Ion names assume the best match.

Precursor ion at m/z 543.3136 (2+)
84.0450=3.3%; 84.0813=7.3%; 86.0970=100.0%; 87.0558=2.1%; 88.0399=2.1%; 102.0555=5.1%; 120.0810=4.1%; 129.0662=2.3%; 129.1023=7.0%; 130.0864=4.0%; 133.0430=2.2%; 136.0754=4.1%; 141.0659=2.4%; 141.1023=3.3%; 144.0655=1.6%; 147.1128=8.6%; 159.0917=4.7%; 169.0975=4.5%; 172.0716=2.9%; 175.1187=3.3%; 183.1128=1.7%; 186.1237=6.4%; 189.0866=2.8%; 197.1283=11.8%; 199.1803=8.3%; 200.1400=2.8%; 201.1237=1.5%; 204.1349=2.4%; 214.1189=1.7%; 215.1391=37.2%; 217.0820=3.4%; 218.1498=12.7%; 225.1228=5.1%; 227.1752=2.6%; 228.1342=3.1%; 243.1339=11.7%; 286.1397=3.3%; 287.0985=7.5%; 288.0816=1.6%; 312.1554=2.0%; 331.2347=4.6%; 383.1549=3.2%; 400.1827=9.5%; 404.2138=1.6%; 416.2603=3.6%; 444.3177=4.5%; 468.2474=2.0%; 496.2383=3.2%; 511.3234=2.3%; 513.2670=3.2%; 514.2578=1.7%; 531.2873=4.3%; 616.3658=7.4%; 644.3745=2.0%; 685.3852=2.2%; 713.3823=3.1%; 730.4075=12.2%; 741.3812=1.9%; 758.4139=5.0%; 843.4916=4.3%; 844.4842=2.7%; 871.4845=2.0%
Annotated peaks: 84.0450 is immonium E-18, 84.0813 is immonium K-17, 86.0970 is immonium L/I, 87.0558 is immonium N, 88.0399 is immonium D, 102.0555 is a(1), 129.1023 is y(1)-18, 130.0864 is y(1)-17, 147.1128 is y(1), 172.0716 is NG internal, 199.1803 is LI-28 internal, 200.1400 is y(2)-18, 201.1237 is y(2)-17, 215.1391 is a(2), 218.1498 is y(2), 225.1228 is b(2)-18, 227.1752 is LI internal, 228.1342 is IN internal, 243.1339 is b(2), 286.1397 is GDL internal, 287.0985 is NGD internal, 331.2347 is y(3), 400.1827 is INGD internal, 444.3177 is y(4), 616.3658 is y(6), 713.3823 is y(7)-17, 730.4075 is y(7), 843.4916 is y(8)
Assignment: ELINGDLIAK
Confidence: 99%
Runners-up: none in contention
Theoretical neutral mass: 1084.6128 Da
Precursor error: -0.2 ppm
Intensity explained: 73%
Protein match: Photosystem I reaction center subunit III (LOC100807732, A0A0R4J389)
Location: 213-222
Protein's organism: Glycine max
Order taken from the database: E1-L2, G5-D6

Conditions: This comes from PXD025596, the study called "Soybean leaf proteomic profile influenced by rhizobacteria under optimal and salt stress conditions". Species of origin: Glycine max. Sample details: material: leaf; setting: growth chamber, vermiculite; time: 28 days after planting. Protein digestion was performed with trypsin. Instrument: Q Exactive HF.